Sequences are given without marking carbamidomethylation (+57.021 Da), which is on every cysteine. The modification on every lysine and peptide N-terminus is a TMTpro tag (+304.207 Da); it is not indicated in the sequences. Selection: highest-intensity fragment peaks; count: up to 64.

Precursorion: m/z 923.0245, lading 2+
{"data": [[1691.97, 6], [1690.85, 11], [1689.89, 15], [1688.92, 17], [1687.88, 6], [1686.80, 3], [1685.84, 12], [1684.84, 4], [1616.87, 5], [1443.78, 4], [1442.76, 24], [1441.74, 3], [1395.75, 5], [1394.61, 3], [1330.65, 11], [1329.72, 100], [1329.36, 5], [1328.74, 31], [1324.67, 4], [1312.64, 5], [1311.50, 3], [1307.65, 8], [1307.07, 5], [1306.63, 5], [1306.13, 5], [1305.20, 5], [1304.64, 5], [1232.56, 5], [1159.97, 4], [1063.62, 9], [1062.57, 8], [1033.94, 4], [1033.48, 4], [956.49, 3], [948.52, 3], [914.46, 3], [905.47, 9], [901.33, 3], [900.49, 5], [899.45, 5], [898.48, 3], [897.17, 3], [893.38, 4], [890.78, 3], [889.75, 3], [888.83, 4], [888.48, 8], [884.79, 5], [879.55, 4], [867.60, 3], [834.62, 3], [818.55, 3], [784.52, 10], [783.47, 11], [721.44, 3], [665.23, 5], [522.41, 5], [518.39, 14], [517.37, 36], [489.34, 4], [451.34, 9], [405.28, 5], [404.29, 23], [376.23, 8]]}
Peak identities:
451.34	y1
522.41	y2
783.47	y4
898.48	y5
1328.74	y9
1441.74	y10
721.44	y10++
404.29	b1
517.37	b2
818.55	b5
1062.57	b7
1394.61	b10
1306.63	b9-NH3
376.23	a1
489.34	a2
405.28	b1 iso1
518.39	b2 iso1
Ranked matches:
* VIPGFEDFNAK 0.99
Modifications: only the fixed ones
Formula: C74[13C]14H135N15[15N]4O23
Calculated monoisotopic mass: 1844.0329 Da
Intensity explained: 31%
Backbone bonds with an ion: 7 of 10
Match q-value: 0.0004
From protein: Formate dehydrogenase oxidoreductase protein (KY5_1960, A0A291Q608)
Location: 589-599
Precursor neutral mass: 1844.034 Da
Order not shown by the fragments: P3-F5, F8-N9

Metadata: The specimen is from Streptomyces formicae. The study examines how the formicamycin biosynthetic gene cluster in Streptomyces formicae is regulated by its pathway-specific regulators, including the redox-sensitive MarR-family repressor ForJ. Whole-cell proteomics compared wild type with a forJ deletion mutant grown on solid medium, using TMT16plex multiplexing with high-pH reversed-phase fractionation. Sample details: material: whole-cell biomass; medium: SFM agar; time: 5 days growth. Proteolysis: trypsin. Fragmentation: CID; instrument: Orbitrap Eclipse. Fragments were measured at unit resolution, so match them within 0.5 m/z.